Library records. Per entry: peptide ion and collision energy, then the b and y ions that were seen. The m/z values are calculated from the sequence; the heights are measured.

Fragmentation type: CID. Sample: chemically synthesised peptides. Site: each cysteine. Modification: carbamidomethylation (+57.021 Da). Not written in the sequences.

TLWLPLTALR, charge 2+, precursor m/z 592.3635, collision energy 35
- 175.119 (rel. int. 0.3) [y(1)]
- 215.139 (rel. int. 10.7) [b(2)]
- 288.203 (rel. int. 1.1) [y(2)]
- 335.716 (rel. int. 3.4) [y(6) 2+]
- 359.240 (rel. int. 2.4) [y(3)]
- 392.258 (rel. int. 0.3) [y(7) 2+]
- 401.218 (rel. int. 27.3) [b(3)]
- 460.288 (rel. int. 2.1) [y(4)]
- 485.298 (rel. int. 19.8) [y(8) 2+]
- 514.302 (rel. int. 38.3) [b(4)]
- 541.840 (rel. int. 0.8) [y(9) 2+]
- 573.372 (rel. int. 1.2) [y(5)]
- 611.355 (rel. int. 0.6) [b(5)]
- 670.425 (rel. int. 100.0) [y(6)]
- 724.439 (rel. int. 1.2) [b(6)]
- 783.509 (rel. int. 30.1) [y(7)]
- 825.487 (rel. int. 1.7) [b(7)]
- 896.524 (rel. int. 0.8) [b(8)]
- 969.588 (rel. int. 59.3) [y(8)]
- 1009.608 (rel. int. 0.9) [b(9)]
- 1082.672 (rel. int. 0.1) [y(9)]

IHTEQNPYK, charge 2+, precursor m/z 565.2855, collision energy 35
- 241.124 (rel. int. 0.1) [b(4) 2+]
- 251.150 (rel. int. 37.4) [b(2)]
- 261.140 (rel. int. 0.7) [y(4) 2+]
- 305.153 (rel. int. 0.3) [b(5) 2+]
- 310.176 (rel. int. 0.7) [y(2)]
- 325.169 (rel. int. 0.1) [y(5) 2+]
- 352.198 (rel. int. 4.9) [b(3)]
- 362.175 (rel. int. 0.2) [b(6) 2+]
- 407.229 (rel. int. 4.7) [y(3)]
- 410.701 (rel. int. 0.3) [b(7) 2+]
- 481.241 (rel. int. 2.5) [b(4)]
- 492.233 (rel. int. 1.2) [b(8) 2+]
- 508.743 (rel. int. 47.0) [y(8) 2+]
- 521.272 (rel. int. 4.0) [y(4)]
- 609.299 (rel. int. 2.3) [b(5)]
- 649.330 (rel. int. 5.4) [y(5)]
- 723.342 (rel. int. 6.5) [b(6)]
- 778.373 (rel. int. 20.2) [y(6)]
- 820.395 (rel. int. 0.5) [b(7)]
- 879.421 (rel. int. 100.0) [y(7)]
- 983.458 (rel. int. 4.2) [b(8)]
- 1016.480 (rel. int. 0.9) [y(8)]

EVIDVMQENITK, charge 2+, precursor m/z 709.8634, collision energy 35
- 229.118 (rel. int. 10.7) [b(2)]
- 248.160 (rel. int. 11.2) [y(2)]
- 342.202 (rel. int. 3.8) [b(3)]
- 361.245 (rel. int. 6.1) [y(3)]
- 432.218 (rel. int. 1.9) [y(7) 2+]
- 457.229 (rel. int. 10.6) [b(4)]
- 475.287 (rel. int. 22.8) [y(4)]
- 481.752 (rel. int. 1.6) [y(8) 2+]
- 539.266 (rel. int. 8.9) [y(9) 2+]
- 556.298 (rel. int. 21.6) [b(5)]
- 595.808 (rel. int. 33.5) [y(10) 2+]
- 604.330 (rel. int. 26.3) [y(5)]
- 645.342 (rel. int. 2.6) [y(11) 2+]
- 687.338 (rel. int. 16.5) [b(6)]
- 732.389 (rel. int. 44.0) [y(6)]
- 815.397 (rel. int. 5.5) [b(7)]
- 863.429 (rel. int. 100.0) [y(7)]
- 944.439 (rel. int. 8.7) [b(8)]
- 962.498 (rel. int. 17.3) [y(8)]
- 1058.482 (rel. int. 3.4) [b(9)]
- 1077.525 (rel. int. 36.1) [y(9)]
- 1171.566 (rel. int. 12.3) [b(10)]
- 1190.609 (rel. int. 14.7) [y(10)]
- 1272.614 (rel. int. 5.1) [b(11)]
- 1289.677 (rel. int. 0.4) [y(11)]

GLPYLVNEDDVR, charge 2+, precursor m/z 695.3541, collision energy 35
- 268.166 (rel. int. 2.0) [b(3)]
- 274.187 (rel. int. 39.6) [y(2)]
- 374.167 (rel. int. 8.3) [y(6) 2+]
- 389.214 (rel. int. 8.0) [y(3)]
- 423.701 (rel. int. 0.1) [y(7) 2+]
- 431.229 (rel. int. 9.5) [b(4)]
- 480.243 (rel. int. 0.4) [y(8) 2+]
- 504.241 (rel. int. 17.9) [y(4)]
- 544.313 (rel. int. 53.5) [b(5)]
- 561.775 (rel. int. 0.5) [y(9) 2+]
- 633.284 (rel. int. 22.4) [y(5)]
- 643.381 (rel. int. 68.6) [b(6)]
- 666.843 (rel. int. 1.8) [y(11) 2+]
- 747.327 (rel. int. 100.0) [y(6)]
- 757.424 (rel. int. 8.2) [b(7)]
- 846.395 (rel. int. 95.2) [y(7)]
- 886.467 (rel. int. 7.9) [b(8)]
- 959.479 (rel. int. 40.1) [y(8)]
- 1001.494 (rel. int. 5.6) [b(9)]
- 1116.521 (rel. int. 19.4) [b(10)]
- 1122.543 (rel. int. 10.2) [y(9)]
- 1215.589 (rel. int. 9.4) [b(11)]
- 1219.595 (rel. int. 14.5) [y(10)]

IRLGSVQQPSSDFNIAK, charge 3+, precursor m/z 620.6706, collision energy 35
- 218.150 (rel. int. 2.8) [y(2)]
- 223.142 (rel. int. 0.4) [y(4) 2+]
- 270.192 (rel. int. 3.3) [b(2)]
- 313.703 (rel. int. 4.0) [b(6) 2+]
- 331.234 (rel. int. 1.1) [y(3)]
- 377.732 (rel. int. 24.0) [b(7) 2+]
- 383.277 (rel. int. 1.3) [b(3)]
- 397.706 (rel. int. 0.7) [y(7) 2+]
- 440.298 (rel. int. 1.7) [b(4)]
- 441.761 (rel. int. 88.2) [b(8) 2+]
- 445.277 (rel. int. 2.0) [y(4)]
- 489.748 (rel. int. 100.0) [y(9) 2+]
- 490.288 (rel. int. 100.0) [b(9) 2+]
- 527.330 (rel. int. 7.5) [b(5)]
- 533.804 (rel. int. 7.9) [b(10) 2+]
- 553.777 (rel. int. 17.6) [y(10) 2+]
- 577.320 (rel. int. 7.3) [b(11) 2+]
- 592.345 (rel. int. 6.2) [y(5)]
- 626.398 (rel. int. 17.4) [b(6)]
- 634.833 (rel. int. 2.5) [b(12) 2+]
- 667.341 (rel. int. 1.5) [y(12) 2+]
- 707.372 (rel. int. 6.5) [y(6)]
- 708.367 (rel. int. 5.3) [b(13) 2+]
- 710.857 (rel. int. 1.1) [y(13) 2+]
- 739.368 (rel. int. 1.3) [y(14) 2+]
- 754.457 (rel. int. 24.5) [b(7)]
- 765.389 (rel. int. 1.6) [b(14) 2+]
- 794.404 (rel. int. 9.3) [y(7)]
- 795.910 (rel. int. 8.8) [y(15) 2+]
- 821.931 (rel. int. 7.0) [b(15) 2+]
- 857.450 (rel. int. 6.8) [b(16) 2+]
- 881.436 (rel. int. 8.7) [y(8)]
- 882.516 (rel. int. 51.5) [b(8)]
- 978.489 (rel. int. 98.6) [y(9)]
- 979.568 (rel. int. 35.5) [b(9)]
- 1106.548 (rel. int. 6.0) [y(10)]
- 1234.606 (rel. int. 0.4) [y(11)]

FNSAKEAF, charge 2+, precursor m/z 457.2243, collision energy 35
- 166.086 (rel. int. 28.0) [y(1)]
- 237.123 (rel. int. 4.9) [y(2)]
- 247.634 (rel. int. 0.1) [y(4) 2+]
- 262.119 (rel. int. 63.3) [b(2)]
- 283.153 (rel. int. 0.1) [y(5) 2+]
- 326.669 (rel. int. 0.5) [y(6) 2+]
- 339.166 (rel. int. 0.1) [b(6) 2+]
- 349.151 (rel. int. 8.8) [b(3)]
- 366.166 (rel. int. 6.1) [y(3)]
- 374.685 (rel. int. 9.6) [b(7) 2+]
- 383.690 (rel. int. 2.3) [y(7) 2+]
- 420.188 (rel. int. 2.8) [b(4)]
- 494.261 (rel. int. 10.4) [y(4)]
- 548.283 (rel. int. 2.1) [b(5)]
- 565.298 (rel. int. 15.9) [y(5)]
- 652.330 (rel. int. 100.0) [y(6)]
- 677.325 (rel. int. 4.5) [b(6)]
- 748.362 (rel. int. 48.6) [b(7)]
- 766.373 (rel. int. 9.1) [y(7)]